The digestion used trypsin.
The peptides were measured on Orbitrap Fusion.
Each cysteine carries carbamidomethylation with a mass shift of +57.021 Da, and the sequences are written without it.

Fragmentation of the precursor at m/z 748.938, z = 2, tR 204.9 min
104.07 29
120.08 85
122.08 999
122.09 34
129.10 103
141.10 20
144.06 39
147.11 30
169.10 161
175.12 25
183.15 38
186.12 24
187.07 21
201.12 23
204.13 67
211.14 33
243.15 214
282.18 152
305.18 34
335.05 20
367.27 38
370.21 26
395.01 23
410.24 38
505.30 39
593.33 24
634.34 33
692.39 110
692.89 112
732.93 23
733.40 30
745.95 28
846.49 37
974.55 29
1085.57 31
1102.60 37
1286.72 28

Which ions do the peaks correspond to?
147.11 = y1 +K, 204.13 = y2 +G, 305.18 = y3 +T, 505.30 = y5 +SL, 974.55 = y9, 1102.60 = y10 +Q, 1286.72 = y12 +AI, 692.39 = y13^2 +P, 211.14 = b2 +IP, 282.18 = b3 +A, 129.10 = y1-H2O, 186.12 = y2-H2O, 1085.57 = y10-NH3, 183.15 = a2, 410.24 = int PAIQ, 692.89 = y13^2 13C

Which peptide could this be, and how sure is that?
IPAIQELVQSLTGK
Reliability: 99%

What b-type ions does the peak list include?
b2 and b3.

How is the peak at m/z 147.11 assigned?
Peak at m/z 147.11, assigned y1: the last residue (K), charge 1+.